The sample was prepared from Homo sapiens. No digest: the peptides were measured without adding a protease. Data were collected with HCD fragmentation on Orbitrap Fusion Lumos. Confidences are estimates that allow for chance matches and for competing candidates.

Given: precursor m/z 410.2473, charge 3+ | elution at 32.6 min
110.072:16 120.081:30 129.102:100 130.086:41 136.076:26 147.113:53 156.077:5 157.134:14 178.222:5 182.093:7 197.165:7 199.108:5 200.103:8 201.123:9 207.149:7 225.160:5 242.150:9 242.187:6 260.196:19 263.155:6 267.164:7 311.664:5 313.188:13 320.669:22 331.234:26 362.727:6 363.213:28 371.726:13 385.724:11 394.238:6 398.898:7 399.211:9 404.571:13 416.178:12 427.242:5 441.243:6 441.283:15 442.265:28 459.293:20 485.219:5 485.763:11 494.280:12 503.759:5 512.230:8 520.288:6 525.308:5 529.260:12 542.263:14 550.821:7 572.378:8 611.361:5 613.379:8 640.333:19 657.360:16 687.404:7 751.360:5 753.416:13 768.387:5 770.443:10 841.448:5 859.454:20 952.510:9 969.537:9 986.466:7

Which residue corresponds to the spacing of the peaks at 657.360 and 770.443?
The match is leucine or isoleucine (L/I): gap 113.083, residue mass 113.084.

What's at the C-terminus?
K, lysine.

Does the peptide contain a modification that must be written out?
None.

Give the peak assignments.
147.113 is y(1) +K; 260.196 is y(2) +I; 331.234 is y(3) +A; 459.293 is y(4) +Q; 572.378 is y(5) +L; 687.404 is y(6) +D; 859.454 is y(8) +GD; 494.280 is y(9)++ +K; 550.821 is y(10)++ +L; 242.187 is b(2) +KL; 657.360 is b(6); 770.443 is b(7) +L; 385.724 is b(7)++; 969.537 is b(9) +QA; 129.102 is y(1)-H2O; 130.086 is y(1)-NH3; 441.283 is y(4)-H2O; 442.265 is y(4)-NH3; 841.448 is y(8)-H2O; 485.763 is y(9)-NH3++; 225.160 is b(2)-NH3; 525.308 is b(5)-NH3; 263.155 is b(5)-NH3++; 640.333 is b(6)-NH3; 320.669 is b(6)-NH3++; 753.416 is b(7)-NH3; 441.243 is b(8)-NH3++; 952.510 is b(9)-NH3; 404.571 is parent-NH3+++; 200.103 is internal-QA; 242.150 is internal-LQ; 313.188 is internal-LQA; 416.178 is internal-KGDD

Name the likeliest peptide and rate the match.
1) KLKGDDLQAIK (near certain, 99%)

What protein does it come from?
Heterogeneous nuclear ribonucleoprotein C-like 1 (HNRNPCL1, O60812), residues 174 to 184; it is shared, with other genes numbering 3.